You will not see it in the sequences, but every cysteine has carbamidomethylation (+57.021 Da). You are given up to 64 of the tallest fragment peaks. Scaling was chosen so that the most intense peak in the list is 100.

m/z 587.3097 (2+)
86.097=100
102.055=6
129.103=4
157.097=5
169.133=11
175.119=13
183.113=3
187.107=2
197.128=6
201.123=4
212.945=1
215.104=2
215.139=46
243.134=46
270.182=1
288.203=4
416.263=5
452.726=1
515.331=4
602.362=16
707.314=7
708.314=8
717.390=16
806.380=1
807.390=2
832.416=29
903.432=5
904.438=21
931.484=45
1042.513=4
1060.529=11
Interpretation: IEVDDSVQLR
P(correct): 0.99
Modifications: none
Theoretical neutral mass: 1172.6037 Da
Matched intensity: 81%
Cleavages seen: 9 of 9
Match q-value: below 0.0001
Observed mass: 1172.605 Da
Fragment matches:
mz,ion
86.097,immonium L/I
102.055,immonium E
175.119,y1
187.107,SV internal
215.104,VD internal
215.139,a2
243.134,b2
288.203,y2
416.263,y3
515.331,y4
602.362,y5
717.390,y6
832.416,y7
931.484,y8
1042.513,y9-H2O
1060.529,y9

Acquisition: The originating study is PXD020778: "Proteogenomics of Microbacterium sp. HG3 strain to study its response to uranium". Sample from Microbacterium sp. Experimental condition: strain: HG3. Digested with trypsin. The instrument was Q Exactive HF.